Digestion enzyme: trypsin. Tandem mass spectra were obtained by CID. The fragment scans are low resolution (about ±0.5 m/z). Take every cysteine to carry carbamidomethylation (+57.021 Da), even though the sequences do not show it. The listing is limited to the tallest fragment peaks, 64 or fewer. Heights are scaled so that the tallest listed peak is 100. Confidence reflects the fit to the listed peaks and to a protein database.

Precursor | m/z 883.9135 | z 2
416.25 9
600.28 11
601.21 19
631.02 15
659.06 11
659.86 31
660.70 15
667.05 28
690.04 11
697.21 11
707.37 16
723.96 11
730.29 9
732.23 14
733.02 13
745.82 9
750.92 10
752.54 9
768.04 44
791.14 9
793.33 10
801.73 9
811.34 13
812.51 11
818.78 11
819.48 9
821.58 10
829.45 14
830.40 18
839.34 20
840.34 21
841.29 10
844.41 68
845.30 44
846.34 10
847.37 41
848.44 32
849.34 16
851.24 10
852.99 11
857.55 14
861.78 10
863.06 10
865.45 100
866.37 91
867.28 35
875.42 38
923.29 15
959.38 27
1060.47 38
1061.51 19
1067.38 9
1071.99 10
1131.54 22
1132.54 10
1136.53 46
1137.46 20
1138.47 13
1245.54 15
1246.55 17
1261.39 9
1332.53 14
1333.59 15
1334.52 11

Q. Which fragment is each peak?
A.
416.25 y3
730.29 y6
844.41 y7
959.38 y8
1060.47 y9
1131.54 y10
1245.54 y11
1332.53 y12
768.04 y14²⁺
707.37 b7
923.29 b9
845.30 y7 isotope
1061.51 y9 isotope
1132.54 y10 isotope

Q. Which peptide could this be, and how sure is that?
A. MTAMSNATDNANELKR
ID confidence: secure, 99%

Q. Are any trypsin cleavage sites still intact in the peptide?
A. 1, namely after K15.

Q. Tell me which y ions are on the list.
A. y3, y6, y7, y8, y9, y10, y11, y12 and y14.